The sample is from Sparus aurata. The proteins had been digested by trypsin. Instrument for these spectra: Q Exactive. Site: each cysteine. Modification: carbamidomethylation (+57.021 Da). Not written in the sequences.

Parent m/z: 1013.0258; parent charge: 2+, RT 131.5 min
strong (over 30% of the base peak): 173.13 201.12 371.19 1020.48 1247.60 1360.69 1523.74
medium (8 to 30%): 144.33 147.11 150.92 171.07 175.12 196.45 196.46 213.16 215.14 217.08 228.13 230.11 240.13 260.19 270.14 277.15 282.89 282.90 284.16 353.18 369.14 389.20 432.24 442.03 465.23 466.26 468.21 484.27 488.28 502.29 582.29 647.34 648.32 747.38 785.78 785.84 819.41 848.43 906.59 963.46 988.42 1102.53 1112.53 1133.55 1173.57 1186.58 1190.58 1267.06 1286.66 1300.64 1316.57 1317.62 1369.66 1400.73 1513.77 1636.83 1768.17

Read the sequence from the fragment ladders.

The precursor at m/z 1013.0258 with charge 2+ has a neutral mass of 2024.037 Da.

We read the y series from the C-terminus, starting from water plus a proton (19.018):
y1 147.11: +128.09 = K
y2 260.19: +113.08 = L/I
y4 432.24: +172.05 = a gap (could be D + G, in either order)
y6 648.32: +216.08 = a gap (could be D + T, or E + S, in either order)
y7 747.38: +99.06 = V
y8 848.43: +101.05 = T
y9 963.46: +115.03 = D
y10 1020.48: +57.02 = G
y11 1133.55: +113.07 = L/I
y12 1190.58: +57.03 = G
y13 1247.60: +57.02 = G
y14 1360.69: +113.09 = L/I
y15 1523.74: +163.05 = Y
y16 1636.83: +113.09 = L/I
MH+ exceeds the last y ion by 388.21, corresponding to unidentified residues

Here is the b series, read from the N-terminus and starting from a proton (1.007):
b2 201.12: +200.11 = a gap (could be L/I + S, or T + V, in either order)
b4 389.20: +188.08 = a gap (could be G + M, or S + T, in either order)
b5 502.29: +113.09 = L/I

Putting the steps together: [200.11 Da][188.08 Da]LYLGGLGDTV[216.08 Da][172.05 Da]LK. This is not a full sequence. L = Leu or Ile.

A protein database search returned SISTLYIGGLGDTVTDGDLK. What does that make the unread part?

Gap 200.11 -> SI (200.116)
Gap 188.08 -> ST (188.080)
Gap 216.08 -> TD (216.075)
Gap 172.05 -> GD (172.048)
Calculated mass 2024.031 Da; observed 2024.037 Da.

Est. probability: 99%
Explained peaks: 147.11 -> y1, 173.13 -> a2, 201.12 -> b2, 215.14 -> internal TL, 217.08 -> internal DT, 228.13 -> internal IGG, 260.19 -> y2, 270.14 -> b3-H2O, 277.15 -> internal LY, 371.19 -> b4-H2O, 389.20 -> b4, 432.24 -> y4, 465.23 -> internal STLY, 484.27 -> b5-H2O, 502.29 -> b5, 647.34 -> b6-H2O, 648.32 -> y6, 747.38 -> y7, 848.43 -> y8, 963.46 -> y9, 1020.48 -> y10, 1133.55 -> y11, 1190.58 -> y12, 1247.60 -> y13, 1360.69 -> y14, 1523.74 -> y15, 1636.83 -> y16